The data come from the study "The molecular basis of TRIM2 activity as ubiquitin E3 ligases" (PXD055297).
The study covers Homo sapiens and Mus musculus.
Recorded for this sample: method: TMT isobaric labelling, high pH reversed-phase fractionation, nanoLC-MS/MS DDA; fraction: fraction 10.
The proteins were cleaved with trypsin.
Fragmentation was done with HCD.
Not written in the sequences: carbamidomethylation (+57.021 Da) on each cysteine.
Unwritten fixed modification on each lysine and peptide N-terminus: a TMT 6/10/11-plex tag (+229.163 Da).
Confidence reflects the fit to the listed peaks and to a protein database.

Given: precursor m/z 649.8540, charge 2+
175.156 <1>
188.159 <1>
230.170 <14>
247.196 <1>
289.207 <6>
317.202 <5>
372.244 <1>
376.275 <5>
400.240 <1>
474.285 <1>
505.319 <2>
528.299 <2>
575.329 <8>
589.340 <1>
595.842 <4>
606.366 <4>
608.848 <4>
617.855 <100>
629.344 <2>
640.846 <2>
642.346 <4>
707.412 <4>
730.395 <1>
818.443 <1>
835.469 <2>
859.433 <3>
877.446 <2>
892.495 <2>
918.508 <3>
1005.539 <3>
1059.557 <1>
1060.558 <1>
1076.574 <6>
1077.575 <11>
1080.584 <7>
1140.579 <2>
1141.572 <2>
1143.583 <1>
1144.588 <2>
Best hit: SM[+15.9949]QTTEK, probable, 90%
Modified residues: oxidation on M2
Elemental formula: C48[13C]8H97N11[15N]2O19S
Calculated mass: 1297.6953 Da
Error: -1.5 ppm
Matched intensity: 71%
Backbone bonds with an ion: 6 of 6
Source protein: Small EDRK-rich factor 1 (Serf1, O88892)
Location: 56-62
Stretches of unproven order: none
Labelled peaks: 230.170: cleaved tag, 289.207: a1, 317.202: b1, 376.275: y1, 400.240: b2-CH4SO, 505.319: y2, 528.299: b3-CH4SO, 589.340: y3-NH3, 606.366: y3, 617.855: precursor-CH4SO++, 629.344: b4-CH4SO, 640.846: precursor-H2O++, 707.412: y4, 730.395: b5-CH4SO, 818.443: y5-NH3, 835.469: y5, 859.433: b6-CH4SO, 918.508: y6-CH4SO